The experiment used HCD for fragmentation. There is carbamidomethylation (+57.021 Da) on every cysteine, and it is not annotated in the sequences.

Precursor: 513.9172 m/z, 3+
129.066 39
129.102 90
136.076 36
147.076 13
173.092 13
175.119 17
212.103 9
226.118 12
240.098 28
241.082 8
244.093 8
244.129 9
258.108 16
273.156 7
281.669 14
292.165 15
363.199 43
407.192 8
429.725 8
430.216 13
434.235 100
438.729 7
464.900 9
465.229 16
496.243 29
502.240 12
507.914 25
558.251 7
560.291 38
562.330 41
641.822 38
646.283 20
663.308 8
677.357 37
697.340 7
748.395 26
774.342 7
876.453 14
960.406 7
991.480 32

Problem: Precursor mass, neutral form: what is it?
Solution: By the relation M = (m/z − 1.00728) × 3, M is 1538.730 Da.

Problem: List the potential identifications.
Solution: EQYKDQADKASTR [secure, 99%]

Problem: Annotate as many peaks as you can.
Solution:
136.076 imm(Y)
175.119 y1+
240.098 b2-H2O+
241.082 b2-NH3+
244.093 int DQ
244.129 int KD
258.108 b2+
273.156 y5-NH3++
281.669 y5++
292.165 int YK
363.199 y3+
407.192 int YKD
429.725 y8-H2O++
430.216 y8-NH3++
434.235 y4+
438.729 y8++
496.243 y9++
507.914 parent-H2O+++
560.291 y10++
562.330 y5+
641.822 y11++
646.283 b5-H2O+
677.357 y6+
697.340 y12-NH3++
748.395 y7+
774.342 b6-H2O+
876.453 y8+
960.406 b8-H2O+
991.480 y9+

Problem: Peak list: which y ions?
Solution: y1, y3, y4, y5, y6, y7, y8, y9, y10 and y11.

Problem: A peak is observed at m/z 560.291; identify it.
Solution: m/z 560.291 = y10++; the last 10 residues (KDQADKASTR), charge 2+.